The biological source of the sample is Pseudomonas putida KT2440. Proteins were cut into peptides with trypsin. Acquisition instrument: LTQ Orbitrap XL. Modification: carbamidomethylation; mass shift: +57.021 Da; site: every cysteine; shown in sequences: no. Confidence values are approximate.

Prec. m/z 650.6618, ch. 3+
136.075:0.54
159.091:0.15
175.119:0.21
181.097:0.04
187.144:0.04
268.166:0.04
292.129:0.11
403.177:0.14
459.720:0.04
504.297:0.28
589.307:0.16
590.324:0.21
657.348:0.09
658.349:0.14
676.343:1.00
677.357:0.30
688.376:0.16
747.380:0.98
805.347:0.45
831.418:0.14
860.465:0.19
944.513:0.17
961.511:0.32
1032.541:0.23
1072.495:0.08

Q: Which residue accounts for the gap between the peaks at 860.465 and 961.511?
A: The difference is 101.046, which corresponds to threonine (T), residue mass 101.048.

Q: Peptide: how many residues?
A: Number of residues: 17.

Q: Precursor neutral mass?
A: By the relation M = (m/z − 1.00728) × 3, M is 1948.964 Da.

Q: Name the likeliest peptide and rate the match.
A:
1. YQQEQQIATLAGDVVMR (firm)

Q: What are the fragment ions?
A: 175.12 -> y_1; 504.30 -> y_4; 676.34 -> y_6; 747.38 -> y_7; 860.47 -> y_8; 961.51 -> y_9; 1032.54 -> y_10; 292.13 -> b_2; 805.35 -> b_6; 1072.50 -> b_9-H2O; 136.08 -> immonium Y

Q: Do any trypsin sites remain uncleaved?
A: No, none.

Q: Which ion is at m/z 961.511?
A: The peak at m/z 961.511 belongs to y_9, i.e. the last 9 residues (TLAGDVVMR), charge 1+.

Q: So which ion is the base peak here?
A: The signal at m/z 676.343 is annotated y_6: the last 6 residues (GDVVMR), charge 1+.

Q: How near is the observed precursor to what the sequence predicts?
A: The theoretical m/z is 650.6632, which gives an error of -2.1 ppm.